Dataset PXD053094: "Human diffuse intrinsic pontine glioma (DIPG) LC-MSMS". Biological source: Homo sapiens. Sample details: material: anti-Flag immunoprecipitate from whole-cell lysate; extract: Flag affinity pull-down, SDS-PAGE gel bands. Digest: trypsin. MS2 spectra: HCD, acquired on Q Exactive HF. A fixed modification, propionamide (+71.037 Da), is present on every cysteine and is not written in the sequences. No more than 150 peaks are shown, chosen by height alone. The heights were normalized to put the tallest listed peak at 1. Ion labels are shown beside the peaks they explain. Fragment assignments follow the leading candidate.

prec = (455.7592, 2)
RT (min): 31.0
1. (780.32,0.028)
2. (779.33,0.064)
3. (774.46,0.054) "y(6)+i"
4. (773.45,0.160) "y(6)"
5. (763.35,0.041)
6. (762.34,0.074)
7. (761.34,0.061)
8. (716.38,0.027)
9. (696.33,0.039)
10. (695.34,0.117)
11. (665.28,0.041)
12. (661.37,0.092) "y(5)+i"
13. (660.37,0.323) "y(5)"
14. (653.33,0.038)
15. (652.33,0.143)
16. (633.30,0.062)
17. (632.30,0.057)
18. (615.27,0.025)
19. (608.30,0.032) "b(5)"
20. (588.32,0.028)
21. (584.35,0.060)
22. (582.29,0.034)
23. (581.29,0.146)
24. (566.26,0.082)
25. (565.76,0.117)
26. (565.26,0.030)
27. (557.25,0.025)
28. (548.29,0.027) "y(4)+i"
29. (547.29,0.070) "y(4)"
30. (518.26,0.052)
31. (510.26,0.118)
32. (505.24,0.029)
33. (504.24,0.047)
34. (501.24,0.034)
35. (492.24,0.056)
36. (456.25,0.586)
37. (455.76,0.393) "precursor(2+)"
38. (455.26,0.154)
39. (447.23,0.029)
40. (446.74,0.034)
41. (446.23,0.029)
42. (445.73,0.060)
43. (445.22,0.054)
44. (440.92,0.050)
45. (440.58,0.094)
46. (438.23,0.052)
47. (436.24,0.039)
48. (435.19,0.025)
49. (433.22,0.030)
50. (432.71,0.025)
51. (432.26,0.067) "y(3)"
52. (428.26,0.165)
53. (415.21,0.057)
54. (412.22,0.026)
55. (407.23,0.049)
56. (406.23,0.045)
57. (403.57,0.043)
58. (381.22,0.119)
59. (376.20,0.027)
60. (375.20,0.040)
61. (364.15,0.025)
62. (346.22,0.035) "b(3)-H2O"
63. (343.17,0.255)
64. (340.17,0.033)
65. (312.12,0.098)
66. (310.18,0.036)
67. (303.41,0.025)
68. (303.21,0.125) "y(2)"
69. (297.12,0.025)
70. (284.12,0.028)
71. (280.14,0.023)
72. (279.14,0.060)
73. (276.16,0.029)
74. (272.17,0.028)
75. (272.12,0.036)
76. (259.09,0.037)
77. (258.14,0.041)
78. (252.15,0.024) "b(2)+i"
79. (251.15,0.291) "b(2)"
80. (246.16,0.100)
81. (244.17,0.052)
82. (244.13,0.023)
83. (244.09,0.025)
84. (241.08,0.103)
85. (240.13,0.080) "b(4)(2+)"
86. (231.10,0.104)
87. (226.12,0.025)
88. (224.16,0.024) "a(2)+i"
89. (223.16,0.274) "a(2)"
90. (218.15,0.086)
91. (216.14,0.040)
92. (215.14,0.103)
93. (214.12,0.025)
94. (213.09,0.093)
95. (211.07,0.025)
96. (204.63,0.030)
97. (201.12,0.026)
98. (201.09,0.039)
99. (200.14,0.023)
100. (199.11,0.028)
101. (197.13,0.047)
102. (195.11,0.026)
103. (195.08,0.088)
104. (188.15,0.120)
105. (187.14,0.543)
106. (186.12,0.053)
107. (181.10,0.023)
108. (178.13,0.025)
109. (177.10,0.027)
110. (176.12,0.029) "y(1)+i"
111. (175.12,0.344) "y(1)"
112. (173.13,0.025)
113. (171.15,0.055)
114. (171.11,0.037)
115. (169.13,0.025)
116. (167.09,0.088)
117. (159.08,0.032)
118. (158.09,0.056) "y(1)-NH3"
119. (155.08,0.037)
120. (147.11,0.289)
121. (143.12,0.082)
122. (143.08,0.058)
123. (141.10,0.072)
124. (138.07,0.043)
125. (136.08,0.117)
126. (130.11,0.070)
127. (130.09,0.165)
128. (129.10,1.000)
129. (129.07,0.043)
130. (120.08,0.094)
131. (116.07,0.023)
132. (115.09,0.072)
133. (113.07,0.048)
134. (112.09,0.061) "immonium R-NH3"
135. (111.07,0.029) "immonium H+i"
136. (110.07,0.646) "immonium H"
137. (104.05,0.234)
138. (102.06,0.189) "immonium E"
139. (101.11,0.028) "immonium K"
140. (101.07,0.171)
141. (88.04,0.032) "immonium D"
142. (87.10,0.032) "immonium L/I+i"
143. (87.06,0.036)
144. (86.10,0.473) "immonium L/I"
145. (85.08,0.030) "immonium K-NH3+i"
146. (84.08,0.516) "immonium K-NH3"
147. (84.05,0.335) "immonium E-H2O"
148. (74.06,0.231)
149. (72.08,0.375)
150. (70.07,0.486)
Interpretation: HLLDEKR - near certain, 99%
PTMs: none | Theoretical neutral mass: 909.5032 Da | Mass error: +0.7 ppm | Intensity explained: 32% | Bonds covered: 6 of 6